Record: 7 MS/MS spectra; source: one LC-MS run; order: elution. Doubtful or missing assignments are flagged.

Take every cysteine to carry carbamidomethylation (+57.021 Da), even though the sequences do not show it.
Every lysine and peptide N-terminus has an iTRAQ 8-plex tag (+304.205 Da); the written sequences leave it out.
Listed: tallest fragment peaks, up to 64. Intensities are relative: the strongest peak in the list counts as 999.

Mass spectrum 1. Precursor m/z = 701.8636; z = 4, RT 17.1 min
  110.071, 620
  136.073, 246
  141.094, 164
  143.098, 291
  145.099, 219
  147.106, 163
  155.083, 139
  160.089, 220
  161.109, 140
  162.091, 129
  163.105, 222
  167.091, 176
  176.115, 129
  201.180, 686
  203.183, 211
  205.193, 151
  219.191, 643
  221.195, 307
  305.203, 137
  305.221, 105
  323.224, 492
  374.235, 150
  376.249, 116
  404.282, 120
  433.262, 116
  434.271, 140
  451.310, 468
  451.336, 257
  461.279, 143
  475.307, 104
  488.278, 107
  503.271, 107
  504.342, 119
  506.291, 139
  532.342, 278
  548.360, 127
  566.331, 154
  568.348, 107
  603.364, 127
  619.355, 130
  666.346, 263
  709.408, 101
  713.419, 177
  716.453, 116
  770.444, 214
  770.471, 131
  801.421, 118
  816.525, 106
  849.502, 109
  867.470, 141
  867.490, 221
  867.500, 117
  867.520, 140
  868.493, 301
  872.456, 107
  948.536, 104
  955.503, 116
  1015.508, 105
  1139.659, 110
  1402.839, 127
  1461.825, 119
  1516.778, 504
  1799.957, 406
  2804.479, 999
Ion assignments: nothing assigned
Interpretation: unassigned

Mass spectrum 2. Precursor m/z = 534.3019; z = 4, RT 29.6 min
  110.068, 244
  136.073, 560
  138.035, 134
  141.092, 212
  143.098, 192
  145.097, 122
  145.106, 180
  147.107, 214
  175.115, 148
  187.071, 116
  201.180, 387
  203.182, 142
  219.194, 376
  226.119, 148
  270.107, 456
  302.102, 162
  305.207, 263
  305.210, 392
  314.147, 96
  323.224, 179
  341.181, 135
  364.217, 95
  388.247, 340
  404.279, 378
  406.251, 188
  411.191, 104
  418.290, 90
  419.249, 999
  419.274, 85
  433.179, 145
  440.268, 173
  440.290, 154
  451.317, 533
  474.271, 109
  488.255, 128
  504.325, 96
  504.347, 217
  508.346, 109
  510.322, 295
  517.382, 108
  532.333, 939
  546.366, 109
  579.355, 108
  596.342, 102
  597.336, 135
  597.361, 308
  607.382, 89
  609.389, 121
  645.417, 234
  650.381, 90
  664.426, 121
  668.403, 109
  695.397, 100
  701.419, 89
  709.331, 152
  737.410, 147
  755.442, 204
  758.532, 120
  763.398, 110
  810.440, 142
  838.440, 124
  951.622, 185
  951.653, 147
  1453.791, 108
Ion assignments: nothing assigned
Interpretation: unassigned

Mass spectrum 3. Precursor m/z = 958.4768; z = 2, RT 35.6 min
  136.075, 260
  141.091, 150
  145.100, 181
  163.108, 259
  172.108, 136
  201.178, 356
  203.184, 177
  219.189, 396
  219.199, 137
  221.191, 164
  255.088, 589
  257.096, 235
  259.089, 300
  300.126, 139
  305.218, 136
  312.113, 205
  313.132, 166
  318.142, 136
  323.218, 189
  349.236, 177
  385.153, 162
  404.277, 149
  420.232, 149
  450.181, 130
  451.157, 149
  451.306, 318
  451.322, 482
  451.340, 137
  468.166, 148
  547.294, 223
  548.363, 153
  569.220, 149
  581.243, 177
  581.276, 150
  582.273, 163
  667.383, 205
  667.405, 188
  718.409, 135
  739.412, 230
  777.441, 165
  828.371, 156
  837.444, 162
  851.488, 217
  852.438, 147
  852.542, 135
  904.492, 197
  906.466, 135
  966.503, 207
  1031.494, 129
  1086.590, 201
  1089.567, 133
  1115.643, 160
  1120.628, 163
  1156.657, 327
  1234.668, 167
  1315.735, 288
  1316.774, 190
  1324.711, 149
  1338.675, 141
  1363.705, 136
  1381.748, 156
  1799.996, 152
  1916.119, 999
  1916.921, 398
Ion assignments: nothing assigned
Interpretation: none found

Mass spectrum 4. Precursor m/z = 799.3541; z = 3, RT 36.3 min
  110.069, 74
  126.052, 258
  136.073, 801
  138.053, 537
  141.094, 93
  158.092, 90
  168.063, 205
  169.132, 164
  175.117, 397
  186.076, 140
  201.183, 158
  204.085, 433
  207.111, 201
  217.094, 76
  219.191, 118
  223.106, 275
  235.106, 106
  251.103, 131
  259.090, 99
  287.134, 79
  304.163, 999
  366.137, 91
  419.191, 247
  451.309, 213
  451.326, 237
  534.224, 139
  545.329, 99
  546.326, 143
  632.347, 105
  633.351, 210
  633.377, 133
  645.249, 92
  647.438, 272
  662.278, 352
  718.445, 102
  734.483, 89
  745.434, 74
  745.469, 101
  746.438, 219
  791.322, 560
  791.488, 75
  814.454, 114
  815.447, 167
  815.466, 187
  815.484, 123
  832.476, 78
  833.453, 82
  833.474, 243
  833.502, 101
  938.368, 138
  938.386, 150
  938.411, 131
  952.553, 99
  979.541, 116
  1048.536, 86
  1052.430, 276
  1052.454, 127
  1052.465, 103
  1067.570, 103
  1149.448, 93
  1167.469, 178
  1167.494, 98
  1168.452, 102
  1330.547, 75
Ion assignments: nothing assigned
Interpretation: not identified

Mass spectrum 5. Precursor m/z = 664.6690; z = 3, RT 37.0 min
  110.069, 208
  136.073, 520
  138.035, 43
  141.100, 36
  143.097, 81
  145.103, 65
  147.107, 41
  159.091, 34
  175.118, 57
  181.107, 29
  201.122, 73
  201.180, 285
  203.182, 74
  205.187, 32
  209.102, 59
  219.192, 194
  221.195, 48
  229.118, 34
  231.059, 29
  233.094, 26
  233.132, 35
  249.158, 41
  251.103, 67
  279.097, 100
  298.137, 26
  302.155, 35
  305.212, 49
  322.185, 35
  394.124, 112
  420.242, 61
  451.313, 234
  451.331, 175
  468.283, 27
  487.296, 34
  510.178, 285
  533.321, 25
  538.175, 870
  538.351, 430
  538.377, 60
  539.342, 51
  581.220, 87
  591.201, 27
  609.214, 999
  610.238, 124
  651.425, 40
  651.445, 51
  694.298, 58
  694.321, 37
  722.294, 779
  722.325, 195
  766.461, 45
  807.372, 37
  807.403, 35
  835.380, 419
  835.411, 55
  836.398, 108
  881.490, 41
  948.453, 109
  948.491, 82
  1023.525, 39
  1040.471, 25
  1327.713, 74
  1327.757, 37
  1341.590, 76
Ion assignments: nothing assigned
Interpretation: none found

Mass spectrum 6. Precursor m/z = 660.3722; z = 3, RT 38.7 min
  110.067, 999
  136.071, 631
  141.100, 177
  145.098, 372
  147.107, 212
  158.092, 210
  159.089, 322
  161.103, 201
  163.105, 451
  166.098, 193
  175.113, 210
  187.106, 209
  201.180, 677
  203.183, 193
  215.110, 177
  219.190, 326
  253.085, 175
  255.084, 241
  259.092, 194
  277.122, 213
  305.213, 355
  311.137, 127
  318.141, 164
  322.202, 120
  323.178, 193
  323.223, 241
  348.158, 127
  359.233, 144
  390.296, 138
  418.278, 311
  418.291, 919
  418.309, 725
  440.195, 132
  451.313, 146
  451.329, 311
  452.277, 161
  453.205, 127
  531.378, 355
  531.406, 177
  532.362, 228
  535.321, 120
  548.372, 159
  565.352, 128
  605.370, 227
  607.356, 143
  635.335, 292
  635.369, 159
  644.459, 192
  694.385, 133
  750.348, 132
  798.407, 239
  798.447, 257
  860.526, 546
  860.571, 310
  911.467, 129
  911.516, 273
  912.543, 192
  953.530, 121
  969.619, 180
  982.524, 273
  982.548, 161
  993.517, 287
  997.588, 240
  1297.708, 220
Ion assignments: 359.233 -> y3 +ALR, 635.335 -> y5 +FE, 798.407 -> y6 +Y, 982.524 -> y8 +AL, 418.291 -> b1 +L, 531.378 -> b2 +I, 644.459 -> b3 +L, 860.526 -> b5 +TD, 997.588 -> b6 +H, 158.092 -> y1-NH3, 390.296 -> a1, 110.067 -> imm(H), 136.071 -> imm(Y)
Interpretation: LILTDHALYFEALR (confidence 95%)
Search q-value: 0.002
Residues whose order the peaks leave open: T4-D5, A7-L8, F10-E11, A12-R14

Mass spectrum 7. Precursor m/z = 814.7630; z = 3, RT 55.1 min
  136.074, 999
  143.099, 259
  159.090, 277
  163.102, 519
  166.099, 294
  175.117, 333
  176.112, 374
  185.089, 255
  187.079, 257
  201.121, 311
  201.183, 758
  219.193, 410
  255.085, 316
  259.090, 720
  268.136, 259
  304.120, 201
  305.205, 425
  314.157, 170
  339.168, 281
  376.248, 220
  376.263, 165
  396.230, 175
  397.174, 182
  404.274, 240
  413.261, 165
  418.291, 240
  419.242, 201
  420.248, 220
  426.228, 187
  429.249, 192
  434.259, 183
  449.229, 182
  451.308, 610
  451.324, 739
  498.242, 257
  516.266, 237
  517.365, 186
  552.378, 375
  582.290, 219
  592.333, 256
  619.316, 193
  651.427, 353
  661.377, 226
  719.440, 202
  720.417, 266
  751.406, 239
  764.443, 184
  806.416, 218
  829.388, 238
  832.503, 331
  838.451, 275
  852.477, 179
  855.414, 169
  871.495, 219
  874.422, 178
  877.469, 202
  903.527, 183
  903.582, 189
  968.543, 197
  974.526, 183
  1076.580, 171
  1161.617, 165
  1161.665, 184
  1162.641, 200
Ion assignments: nothing assigned
Interpretation: unassigned

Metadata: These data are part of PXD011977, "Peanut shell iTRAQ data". The specimen is from Arachis hypogaea. The sample: run type: fraction series; material: shell; extract: high-pH reversed-phase peptide fraction; itraq channels: mixed treatment conditions. Digestion was done with trypsin. The instrument was TripleTOF 5600.